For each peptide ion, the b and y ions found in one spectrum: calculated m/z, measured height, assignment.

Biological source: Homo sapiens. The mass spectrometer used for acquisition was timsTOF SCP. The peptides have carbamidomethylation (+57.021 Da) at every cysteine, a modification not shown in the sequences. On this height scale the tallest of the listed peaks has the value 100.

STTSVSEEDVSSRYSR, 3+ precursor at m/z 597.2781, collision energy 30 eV
334.677	72	y(5)²⁺
485.241	62	y(8)²⁺
549.762	46	y(9)²⁺
657.800	100	y(11)²⁺
707.334	67	y(12)²⁺
750.850	81	y(13)²⁺
801.374	41	y(14)²⁺

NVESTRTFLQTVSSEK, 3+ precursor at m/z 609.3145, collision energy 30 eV
276.155	57	y(2)
343.161	16	b(3)
446.243	18	y(8)²⁺
450.219	45	y(4)
549.288	30	y(5)
588.804	40	b(10)²⁺
648.351	100	y(11)²⁺
650.336	56	y(6)
687.342	69	b(6)
698.875	37	y(12)²⁺
742.391	62	y(13)²⁺
778.394	30	y(7)
788.390	55	b(7)
806.912	68	y(14)²⁺
856.447	85	y(15)²⁺
935.458	41	b(8)

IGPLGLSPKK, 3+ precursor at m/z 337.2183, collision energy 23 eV
268.166	52	b(3)
275.208	50	y(2)
372.261	89	y(3)
381.250	43	b(4)
438.271	53	b(5)
448.782	45	y(9)²⁺
459.293	100	y(4)
572.377	36	y(5)
629.398	96	y(6)
742.482	49	y(7)

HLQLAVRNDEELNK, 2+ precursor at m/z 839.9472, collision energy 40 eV
261.156	100	y(2)
374.240	81	y(3)
379.209	56	b(3)
492.293	52	b(4)
503.282	99	y(4)
632.325	71	y(5)
747.352	65	y(6)
861.395	82	y(7)
1017.496	59	y(8)
1300.686	43	y(11)

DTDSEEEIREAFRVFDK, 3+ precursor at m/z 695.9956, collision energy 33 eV
332.109	52	b(3)
419.141	53	b(4)
441.745	71	y(7)²⁺
538.231	62	b(9)²⁺
548.183	30	b(5)
584.317	64	y(9)²⁺
638.270	62	b(11)²⁺
640.859	74	y(10)²⁺
677.226	51	b(6)
705.380	76	y(11)²⁺
769.902	60	y(12)²⁺
806.269	71	b(7)
834.423	100	y(13)²⁺
877.939	54	y(14)²⁺
912.924	53	b(15)²⁺
935.453	65	y(15)²⁺
970.437	39	b(16)²⁺